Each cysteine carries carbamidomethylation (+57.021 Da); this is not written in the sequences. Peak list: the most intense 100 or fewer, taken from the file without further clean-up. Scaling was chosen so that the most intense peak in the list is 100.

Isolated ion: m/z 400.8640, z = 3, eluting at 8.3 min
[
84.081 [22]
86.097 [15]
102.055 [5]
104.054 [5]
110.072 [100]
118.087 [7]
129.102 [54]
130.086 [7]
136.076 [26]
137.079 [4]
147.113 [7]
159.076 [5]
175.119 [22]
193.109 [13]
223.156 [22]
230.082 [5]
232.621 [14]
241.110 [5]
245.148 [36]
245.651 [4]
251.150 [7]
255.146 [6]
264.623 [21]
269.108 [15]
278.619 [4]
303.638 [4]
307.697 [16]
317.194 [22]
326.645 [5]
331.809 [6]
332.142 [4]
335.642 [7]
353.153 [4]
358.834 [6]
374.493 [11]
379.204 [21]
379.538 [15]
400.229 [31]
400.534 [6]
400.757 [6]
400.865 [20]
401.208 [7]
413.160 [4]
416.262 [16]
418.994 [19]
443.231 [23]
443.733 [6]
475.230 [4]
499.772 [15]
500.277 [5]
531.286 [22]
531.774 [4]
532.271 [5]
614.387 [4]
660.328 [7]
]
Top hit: HMGSKEDVAAR
Confidence: near certain
PTMs: none
Theoretical neutral mass: 1199.5717 Da
Explained intensity: 36%
Bond coverage: 8 of 10
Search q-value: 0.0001
Protein match: V-type proton ATPase subunit G (100119565, A0A7M7HH86)
Protein positions: 62-72
Precursor neutral mass: 1199.570 Da
Peak labels: 110.072 (Imm-H), 175.119 (y1), 531.286 (y5), 84.081 (Imm-K-17), 317.194 (y3), 400.865 (precursor^3+), 416.262 (y4), 269.108 (b2), 660.328 (y6), 532.271 (y10^2+), 102.055 (Imm-E), 241.110 (a2), 326.645 (b6-18^2+), 104.054 (Imm-M), 413.160 (b4)

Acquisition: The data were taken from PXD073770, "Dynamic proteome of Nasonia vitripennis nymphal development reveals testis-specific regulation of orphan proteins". Organism of origin: Nasonia vitripennis. Proteolysis: trypsin. The spectra were recorded on Q Exactive HF.